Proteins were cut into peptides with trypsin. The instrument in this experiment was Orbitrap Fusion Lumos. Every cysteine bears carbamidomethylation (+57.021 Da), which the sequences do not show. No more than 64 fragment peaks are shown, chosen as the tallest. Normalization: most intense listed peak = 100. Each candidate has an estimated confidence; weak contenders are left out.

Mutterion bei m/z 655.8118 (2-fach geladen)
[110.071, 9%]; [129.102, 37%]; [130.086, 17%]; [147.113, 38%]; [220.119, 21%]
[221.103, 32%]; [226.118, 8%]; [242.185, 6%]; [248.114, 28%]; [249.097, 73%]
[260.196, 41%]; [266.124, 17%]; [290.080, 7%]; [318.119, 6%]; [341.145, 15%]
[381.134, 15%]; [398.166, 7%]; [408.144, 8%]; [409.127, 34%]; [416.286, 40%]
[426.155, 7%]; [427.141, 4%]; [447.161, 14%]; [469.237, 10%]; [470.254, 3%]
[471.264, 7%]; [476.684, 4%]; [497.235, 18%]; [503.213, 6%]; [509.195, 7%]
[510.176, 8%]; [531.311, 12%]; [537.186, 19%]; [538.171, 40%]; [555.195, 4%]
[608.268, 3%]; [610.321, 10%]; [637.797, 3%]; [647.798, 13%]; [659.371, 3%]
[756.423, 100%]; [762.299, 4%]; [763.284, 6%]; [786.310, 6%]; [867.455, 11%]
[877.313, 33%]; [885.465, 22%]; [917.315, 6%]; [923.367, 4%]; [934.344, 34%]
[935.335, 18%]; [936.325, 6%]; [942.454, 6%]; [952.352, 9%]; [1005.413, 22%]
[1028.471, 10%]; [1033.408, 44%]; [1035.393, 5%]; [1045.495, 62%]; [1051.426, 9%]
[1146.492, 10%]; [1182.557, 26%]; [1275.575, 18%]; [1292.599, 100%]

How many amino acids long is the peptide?
11 residues in total.

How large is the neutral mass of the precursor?
With 1.00728 as the proton mass, (m/z − 1.00728) × 2 = 1309.609 Da.

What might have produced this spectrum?
QHCEPQDGVIK
Conf.: almost certain

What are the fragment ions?
| m/z | ion |
|---|---|
| 756.42 | y7 |
| 249.10 | b2-NH3 |
| 1045.50 | y9 |
| 1033.41 | b9-H2O |
| 260.20 | y2 |
| 416.29 | y4 |
| 538.17 | b4-NH3 |
| 147.11 | y1 |
| 129.10 | y1-H2O |
| 409.13 | b3-NH3 |
| 934.34 | b8-H2O |
| 248.11 | b2-H2O |
| 1182.56 | y10 |
| 885.47 | y8 |
| 537.19 | b4-H2O |
| 935.34 | b8-NH3 |
| 497.24 | int(PQDGV) |
| 130.09 | y1-NH3 |
| 266.12 | b2 |
| 341.15 | int(PQD) |
| 531.31 | y5 |
| 867.46 | y8-H2O |
| 1146.49 | b10-H2O |
| 610.32 | int(PQDGVI) |
| 1028.47 | y9-NH3 |
| 952.35 | b8 |
| 110.07 | imm(H) |
| 1051.43 | b9 |
| 226.12 | int(PQ) |
| 408.14 | b3-H2O |
| 398.17 | int(PQDG) |
| 290.08 | int(CE) |
| 426.16 | b3 |
| 242.19 | y2-H2O |
| 763.28 | b6-NH3 |
| 555.20 | b4 |
| 476.68 | b8^2 |
| 762.30 | b6-H2O |
| 427.14 | int(HCE) |
| 659.37 | y6 |